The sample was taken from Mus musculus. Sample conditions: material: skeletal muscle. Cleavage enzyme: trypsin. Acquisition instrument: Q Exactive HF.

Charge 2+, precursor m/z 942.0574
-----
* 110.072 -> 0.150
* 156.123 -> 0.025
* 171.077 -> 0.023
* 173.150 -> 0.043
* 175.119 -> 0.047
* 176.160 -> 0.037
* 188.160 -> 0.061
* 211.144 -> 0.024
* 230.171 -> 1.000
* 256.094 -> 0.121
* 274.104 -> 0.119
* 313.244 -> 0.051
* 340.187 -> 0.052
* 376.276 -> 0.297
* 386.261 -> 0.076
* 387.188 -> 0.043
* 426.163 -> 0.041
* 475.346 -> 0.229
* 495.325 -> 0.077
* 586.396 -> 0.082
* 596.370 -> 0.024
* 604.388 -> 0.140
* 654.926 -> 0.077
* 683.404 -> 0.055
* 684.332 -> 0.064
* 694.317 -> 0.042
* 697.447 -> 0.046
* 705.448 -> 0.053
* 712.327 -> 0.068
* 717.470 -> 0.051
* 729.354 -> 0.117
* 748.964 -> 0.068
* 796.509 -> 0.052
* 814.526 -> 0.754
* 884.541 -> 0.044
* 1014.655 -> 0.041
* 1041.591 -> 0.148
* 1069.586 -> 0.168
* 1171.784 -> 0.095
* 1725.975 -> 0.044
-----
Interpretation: DSALSTHK(tmt)PIEVK(tmt) - confident, 99%
Modifications: a TMT 6/10/11-plex tag on K8 and a TMT 6/10/11-plex tag on K13; Error: +3.9 ppm; Intensity explained: 87%; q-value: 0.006; Precursor neutral mass: 1882.100 Da; Order not fixed by the main ion series: S2-A3
Fragment matches:
| m/z | ion |
|---|---|
| 110.072 | imm(H) |
| 211.144 | internal PI |
| 230.171 | intact tag |
| 256.094 | b3-H2O |
| 274.104 | b3 |
| 340.187 | internal PIE |
| 376.276 | y1 |
| 387.188 | b4 |
| 475.346 | y2 |
| 495.325 | internal HK(tmt) |
| 586.396 | y6^2 |
| 596.370 | internal THK(tmt) |
| 604.388 | y3 |
| 654.926 | y7^2 |
| 683.404 | internal STHK(tmt) |
| 684.332 | a7 |
| 694.317 | b7-H2O |
| 697.447 | internal K(tmt)PIE |
| 705.448 | y8^2 |
| 712.327 | b7 |
| 717.470 | y4 |
| 748.964 | y9^2 |
| 796.509 | y5-H2O |
| 814.526 | y5 |
| 884.541 | y12^2 |
| 1041.591 | a8 |
| 1069.586 | b8 |
| 1171.784 | y6 |